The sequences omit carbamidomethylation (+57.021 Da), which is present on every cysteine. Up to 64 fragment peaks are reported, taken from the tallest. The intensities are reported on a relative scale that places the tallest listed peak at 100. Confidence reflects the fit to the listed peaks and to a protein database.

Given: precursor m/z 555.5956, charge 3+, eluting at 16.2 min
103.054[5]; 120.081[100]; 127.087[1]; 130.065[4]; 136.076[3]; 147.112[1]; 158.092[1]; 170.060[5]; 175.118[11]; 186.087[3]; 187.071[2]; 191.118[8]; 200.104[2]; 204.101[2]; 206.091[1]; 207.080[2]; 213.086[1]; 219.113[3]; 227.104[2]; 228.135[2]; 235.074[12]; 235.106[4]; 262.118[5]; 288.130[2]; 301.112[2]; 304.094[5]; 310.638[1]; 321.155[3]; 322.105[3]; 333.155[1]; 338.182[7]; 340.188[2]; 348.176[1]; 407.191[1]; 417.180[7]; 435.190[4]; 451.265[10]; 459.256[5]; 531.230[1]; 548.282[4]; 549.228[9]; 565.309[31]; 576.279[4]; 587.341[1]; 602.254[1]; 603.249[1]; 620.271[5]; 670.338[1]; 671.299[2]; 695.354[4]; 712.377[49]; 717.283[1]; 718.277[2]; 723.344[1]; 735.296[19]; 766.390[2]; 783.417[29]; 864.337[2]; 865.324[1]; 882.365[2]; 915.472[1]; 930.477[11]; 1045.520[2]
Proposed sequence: M(+15.99)SSINADFAFNLYR (confident, 99%)
Modifications: oxidation on M1; Molecular formula: C74H109N19O23S; Monoisotopic mass: 1663.7664 Da; Mass error: -0.9 ppm; Share of listed intensity explained: 87%; Protein: Thyroxine-binding globulin (SERPINA7, P05543); Location: 42-55
Annotation: F immonium = 120.081; Y immonium = 136.076; y1-NH3 = 158.092; y1 = 175.118; NA internal = 186.087; AD internal = 187.071; FA-CO internal = 191.118; a2 = 207.080; FA internal = 219.113; IN internal = 228.135; b2 = 235.074; FN internal = 262.118; NAD internal = 301.112; b3-H2O = 304.094; y2-NH3 = 321.155; b3 = 322.105; AFN internal = 333.155; y2 = 338.182; y5-NH3++ = 348.176; b4-H2O = 417.180; b4 = 435.190; y3 = 451.265; y4-NH3 = 548.282; b5 = 549.228; y4 = 565.309; b6-H2O = 602.254; b6-NH3 = 603.249; b6 = 620.271; b7-CH4SO = 671.299; y5-NH3 = 695.354; y5 = 712.377; b7-H2O = 717.283; b7 = 735.296; y6-NH3 = 766.390; y6 = 783.417; b8 = 882.365; y7 = 930.477

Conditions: Species: Homo sapiens. Protease used: trypsin. Which fragmentation method? HCD.